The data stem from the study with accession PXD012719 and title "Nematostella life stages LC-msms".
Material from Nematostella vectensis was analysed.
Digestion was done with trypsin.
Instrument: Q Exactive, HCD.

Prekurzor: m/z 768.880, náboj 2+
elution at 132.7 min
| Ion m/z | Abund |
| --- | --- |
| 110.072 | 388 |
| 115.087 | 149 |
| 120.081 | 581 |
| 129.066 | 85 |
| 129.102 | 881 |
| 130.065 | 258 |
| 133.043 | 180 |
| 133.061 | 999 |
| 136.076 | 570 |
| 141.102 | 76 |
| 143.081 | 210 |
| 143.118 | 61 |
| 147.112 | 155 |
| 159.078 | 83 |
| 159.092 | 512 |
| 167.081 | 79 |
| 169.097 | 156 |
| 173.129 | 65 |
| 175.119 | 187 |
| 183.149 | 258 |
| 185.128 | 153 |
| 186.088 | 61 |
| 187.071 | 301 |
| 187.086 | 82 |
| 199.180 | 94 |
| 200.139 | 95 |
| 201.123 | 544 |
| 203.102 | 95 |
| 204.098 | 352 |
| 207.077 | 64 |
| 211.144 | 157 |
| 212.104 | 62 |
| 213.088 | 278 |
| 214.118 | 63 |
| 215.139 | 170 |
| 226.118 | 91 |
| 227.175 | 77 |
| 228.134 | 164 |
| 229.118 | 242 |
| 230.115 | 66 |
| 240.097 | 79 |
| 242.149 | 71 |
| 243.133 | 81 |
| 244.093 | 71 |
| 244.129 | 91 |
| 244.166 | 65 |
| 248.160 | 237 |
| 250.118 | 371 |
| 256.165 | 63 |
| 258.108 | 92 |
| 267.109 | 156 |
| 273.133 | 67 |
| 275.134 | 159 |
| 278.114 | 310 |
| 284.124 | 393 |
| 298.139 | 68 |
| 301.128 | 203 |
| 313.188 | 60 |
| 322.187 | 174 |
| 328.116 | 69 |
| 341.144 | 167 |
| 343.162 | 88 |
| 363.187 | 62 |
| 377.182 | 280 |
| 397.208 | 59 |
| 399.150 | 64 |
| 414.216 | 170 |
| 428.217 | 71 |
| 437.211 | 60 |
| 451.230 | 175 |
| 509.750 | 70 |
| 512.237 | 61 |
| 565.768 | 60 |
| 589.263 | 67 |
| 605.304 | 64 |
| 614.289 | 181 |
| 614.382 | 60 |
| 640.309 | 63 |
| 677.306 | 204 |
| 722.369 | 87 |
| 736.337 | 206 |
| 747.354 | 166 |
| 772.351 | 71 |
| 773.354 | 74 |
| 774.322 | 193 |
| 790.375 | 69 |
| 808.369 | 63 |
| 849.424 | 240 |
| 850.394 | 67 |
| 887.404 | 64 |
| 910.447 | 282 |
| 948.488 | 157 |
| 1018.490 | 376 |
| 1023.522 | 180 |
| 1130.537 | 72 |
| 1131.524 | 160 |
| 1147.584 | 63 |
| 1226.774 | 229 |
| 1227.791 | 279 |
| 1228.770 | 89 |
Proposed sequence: [Acetyl]-AEFQAVIMAAGSGSR
ID confidence: 0.90
Modified residues: acetylation on the N-terminus
Intensity explained: 9%
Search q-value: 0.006
Source protein: Translation initiation factor eIF2B subunit gamma (NEMVEDRAFT_v1g106663, A7S6S6)
Location: 2-16
Marked peaks:
F immonium: 120.081
y1: 175.119
b5: 589.263
y7: 605.304
y8: 736.337
y9: 849.424
y10: 948.488
y12: 1147.584